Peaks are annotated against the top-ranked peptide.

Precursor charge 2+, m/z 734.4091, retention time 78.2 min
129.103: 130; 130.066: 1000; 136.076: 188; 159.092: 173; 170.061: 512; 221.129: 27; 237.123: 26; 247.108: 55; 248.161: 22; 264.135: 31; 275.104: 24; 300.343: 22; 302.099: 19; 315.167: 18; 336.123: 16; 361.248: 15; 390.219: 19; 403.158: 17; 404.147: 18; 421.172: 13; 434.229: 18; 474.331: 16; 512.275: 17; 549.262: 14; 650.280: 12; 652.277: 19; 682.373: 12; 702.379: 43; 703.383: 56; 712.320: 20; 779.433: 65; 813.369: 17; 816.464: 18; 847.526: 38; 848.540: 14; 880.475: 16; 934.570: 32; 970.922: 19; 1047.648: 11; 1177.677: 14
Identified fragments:
361.248	y3 +TLK
474.331	y4 +L
847.526	y7 +PYI
934.570	y8 +S
1047.648	y9 +L
421.172	b3 +QYE
129.103	y1-H2O
275.104	b2-NH3
403.158	b3-H2O
404.147	b3-NH3
264.135	a2
136.076	Imm-Y
Match: QYELSPYILTLK
Probability: 90%
Elemental formula: C70H110N14O20
Matched intensity: 19%
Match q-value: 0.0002
Source protein: Plasmodium RESA N-terminal domain-containing protein (PF3D7_1477500, Q8IK60)
Taxon: Plasmodium falciparum
Observed mass: 1466.804 Da
Order not fixed by the main ion series: Q1-E3, P6-I8, T10-K12

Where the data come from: The sample was taken from Plasmodium falciparum 3D7. The sample: strain: 3D7. The enzyme used for digestion was trypsin. Data were collected with HCD fragmentation on Q Exactive HF-X.